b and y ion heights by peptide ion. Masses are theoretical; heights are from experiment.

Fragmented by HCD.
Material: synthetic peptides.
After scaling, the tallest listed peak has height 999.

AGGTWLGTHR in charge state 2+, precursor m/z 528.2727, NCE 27
(129.066,40) b2 / (175.119,132) y1 / (186.087,54) b3 / (287.135,145) b4
(312.178,101) y2 / (385.209,129) y6++ / (413.226,104) y3 / (435.733,150) y7++
(464.243,346) y8++ / (470.247,999) y4 / (473.214,108) b5 / (492.754,282) y9++
(583.331,672) y5 / (586.298,74) b6 / (769.410,548) y6 / (870.458,45) y7
(881.426,45) b9 / (927.480,67) y8 / (984.501,14) y9

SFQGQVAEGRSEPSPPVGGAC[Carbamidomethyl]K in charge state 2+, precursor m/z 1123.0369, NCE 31
(147.113,61) y1 / (235.108,59) b2 / (307.143,365) y2 / (363.166,119) b3
(378.181,113) y3 / (435.202,222) y4 / (492.223,668) y5 / (548.246,102) b5
(647.315,119) b6 / (688.345,164) y7 / (699.843,53) y14++ / (785.397,999) y8
(847.394,83) b8 / (913.447,57) y18++ / (941.957,110) y19++ / (969.482,313) y10
(1060.517,102) b10 / (1276.592,312) b12 / (1398.679,174) y14 / (1460.676,240) b14
(1527.722,71) y15 / (1598.759,157) y16

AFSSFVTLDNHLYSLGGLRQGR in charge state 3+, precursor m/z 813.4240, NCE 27
(175.119,32) y1 / (219.113,152) b2 / (306.145,55) b3 / (393.177,27) b4
(540.245,55) b5 / (639.314,36) b6 / (678.878,37) y12++ / (735.900,258) y13++
(793.413,316) y14++ / (849.955,321) y15++ / (900.479,999) y16++ / (950.013,641) y17++
(1023.548,269) y18++ / (1067.064,229) y19++ / (1110.580,455) y20++

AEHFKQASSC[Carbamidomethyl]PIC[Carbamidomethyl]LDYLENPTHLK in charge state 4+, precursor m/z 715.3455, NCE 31
(147.113,186) y1 / (201.087,77) b2 / (260.197,134) y2 / (298.182,151) y5++
(338.146,255) b3 / (355.203,118) y6++ / (397.256,220) y3 / (406.706,44) b7++
(419.725,52) y7++ / (450.222,94) b8++ / (452.884,45) b12+++ / (476.267,74) y8++
(485.214,132) b4 / (493.738,34) b9++ / (498.303,90) y4 / (506.227,67) b13+++
(557.798,80) y9++ / (573.753,375) b10++ / (582.264,40) b15+++ / (595.356,805) y5
(615.312,36) y10++ / (622.280,148) b11++ / (678.822,514) b12++ / (709.399,787) y6
(751.869,127) y12++ / (758.837,302) b13++ / (808.411,41) y13++ / (812.405,141) b7
(815.379,82) b14++ / (838.442,894) y7 / (856.937,342) y14++ / (872.893,999) b15++
(899.437,86) b8 / (936.953,64) y15++ / (951.526,389) y8 / (954.424,225) b16++
(980.469,58) y16++ / (986.469,86) b9 / (1114.589,192) y9 / (1146.500,174) b10
(1229.616,200) y10 / (1342.700,96) y11 / (1356.631,101) b23++ / (1356.636,101) b12
(1502.731,64) y12

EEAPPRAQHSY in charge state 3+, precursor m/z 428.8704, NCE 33
(182.081,202) y1 / (259.092,42) b2 / (269.113,297) y2 / (381.188,34) y6++
(406.172,73) y3 / (429.714,503) y7++ / (478.241,999) y8++ / (513.759,214) y9++
(858.422,319) y7 / (955.474,44) y8

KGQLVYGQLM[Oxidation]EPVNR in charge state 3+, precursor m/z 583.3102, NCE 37
(175.119,158) y1 / (186.124,17) b2 / (243.145,126) y4++ / (289.162,101) y2
(314.182,49) b3 / (388.230,77) y3 / (427.266,82) b4 / (437.726,10) y7++
(485.283,999) y4 / (526.335,272) b5 / (614.326,411) y5 / (689.398,133) b6
(746.420,106) b7 / (761.361,242) y6 / (874.478,365) b8 / (987.562,91) b9

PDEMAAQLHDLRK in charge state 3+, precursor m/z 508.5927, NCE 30
(147.113,382) y1 / (213.087,406) b2 / (334.696,153) y5++ / (342.130,235) b3
(416.298,220) y3 / (490.785,142) y8++ / (526.304,373) y9++ / (531.325,173) y4
(544.207,86) b5 / (591.824,331) y10++ / (656.346,595) y11++ / (668.384,312) y5
(713.859,999) y12++ / (980.564,106) y8

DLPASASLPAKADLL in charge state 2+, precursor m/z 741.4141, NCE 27
(132.102,31) y1 / (229.118,102) b2 / (245.186,82) y2 / (326.171,91) b3
(360.213,6) y3 / (397.208,69) b4 / (420.763,2) y8++ / (431.250,7) y4
(484.240,46) b5 / (526.293,5) b11++ / (555.277,35) b6 / (559.345,55) y5
(561.811,90) b12++ / (619.325,42) b13++ / (627.359,999) y13++ / (630.382,18) y6
(642.309,52) b7 / (675.867,31) b14++ / (683.901,7) y14++ / (727.435,627) y7
(755.393,46) b8 / (840.519,94) y8 / (923.483,3) b10 / (927.551,176) y9
(998.588,95) y10 / (1085.620,150) y11 / (1122.615,39) b12 / (1156.657,56) y12
(1237.642,98) b13 / (1253.710,66) y13 / (1350.726,12) b14

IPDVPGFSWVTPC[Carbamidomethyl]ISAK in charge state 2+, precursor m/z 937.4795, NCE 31
(147.113,69) y1 / (211.144,113) b2 / (218.150,62) y2 / (305.182,204) y3
(326.171,957) b3 / (418.266,77) y4 / (425.239,441) b4 / (438.236,8) y8++
(522.292,11) b5 / (578.297,46) y5 / (579.314,20) b6 / (648.326,15) y11++
(675.349,999) y6 / (725.363,345) y13++ / (774.898,51) y14++ / (776.397,531) y7
(813.414,16) b8 / (832.411,5) y15++ / (875.466,256) y8 / (880.937,46) y16++
(999.493,18) b9 / (1061.545,142) y9 / (1098.562,27) b10 / (1148.577,213) y10
(1199.609,34) b11 / (1295.645,51) y11 / (1296.662,39) b12 / (1352.667,103) y12
(1449.719,739) y13 / (1456.693,5) b13 / (1548.788,18) y14 / (1569.777,6) b14
(1663.815,26) y15 / (1760.868,8) y16

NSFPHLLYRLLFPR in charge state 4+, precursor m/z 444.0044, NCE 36
(175.119,96) y1 / (272.172,133) y2 / (419.240,74) y3 / (443.271,471) y10+++
(475.622,123) y11+++ / (482.790,163) y7++ / (532.324,54) y4 / (539.332,552) y8++
(595.874,999) y9++ / (645.408,108) y5 / (664.404,564) y10++ / (712.930,224) y11++

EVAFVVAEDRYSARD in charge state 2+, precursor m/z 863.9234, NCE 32
(229.118,579) b2 / (290.146,47) y2 / (300.155,882) b3 / (361.183,102) y3
(441.707,364) y7++ / (447.224,804) b4 / (448.215,215) y4 / (541.747,84) y9++
(546.292,465) b5 / (591.281,146) y10++ / (611.278,264) y5 / (640.815,160) y11++
(645.361,122) b6 / (714.349,233) y12++ / (716.398,69) b7 / (749.868,413) y13++
(767.379,690) y6 / (797.405,999) b14++ / (799.402,641) y14++ / (845.440,95) b8
(882.406,148) y7 / (960.467,77) b9 / (1082.486,103) y9 / (1116.568,102) b10
(1181.555,95) y10 / (1279.632,44) b11 / (1280.623,83) y11 / (1366.664,63) b12
(1437.701,47) b13